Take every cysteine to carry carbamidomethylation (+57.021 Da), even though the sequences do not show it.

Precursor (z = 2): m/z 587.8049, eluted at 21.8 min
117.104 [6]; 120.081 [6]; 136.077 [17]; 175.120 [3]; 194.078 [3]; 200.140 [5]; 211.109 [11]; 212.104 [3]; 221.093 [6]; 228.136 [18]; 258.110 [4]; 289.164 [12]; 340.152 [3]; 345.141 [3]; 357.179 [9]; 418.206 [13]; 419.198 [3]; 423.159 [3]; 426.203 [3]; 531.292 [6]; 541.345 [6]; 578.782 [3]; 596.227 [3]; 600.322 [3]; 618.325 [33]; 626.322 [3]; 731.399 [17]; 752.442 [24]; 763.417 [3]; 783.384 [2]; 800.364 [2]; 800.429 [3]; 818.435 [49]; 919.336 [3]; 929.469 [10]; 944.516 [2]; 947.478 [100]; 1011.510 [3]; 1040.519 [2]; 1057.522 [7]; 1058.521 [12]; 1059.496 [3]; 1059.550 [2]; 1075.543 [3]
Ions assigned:
- 175.120: y1 +R
- 289.164: y2 +N
- 418.206: y3 +E
- 531.292: y4 +L
- 618.325: y5 +S
- 818.435: y7 +SL
- 947.478: y8 +E
- 1075.543: y9 +Q
- 228.136: b2 +VQ
- 357.179: b3 +E
- 800.429: y7-H2O
- 929.469: y8-H2O
- 1058.521: y9-NH3
- 211.109: b2-NH3
- 340.152: b3-NH3
- 426.203: b4-H2O
- 626.322: b6-H2O
- 200.140: a2
- 258.110: QE internal
- 345.141: QES internal
Sequence: VQESLSLENR
Match confidence: almost certain, 99%
Runners-up: -
Mods: none; Monoisotopic mass: 1173.5990 Da; Matched intensity: 70%; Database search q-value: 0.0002

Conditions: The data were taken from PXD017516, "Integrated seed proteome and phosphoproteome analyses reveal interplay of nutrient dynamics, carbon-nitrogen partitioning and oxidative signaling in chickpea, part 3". Source species: Cicer arietinum. Recorded for this sample: material: seed; extract: TiO2 phosphopeptide enrichment. Enzyme: trypsin. MS used: TripleTOF 6600.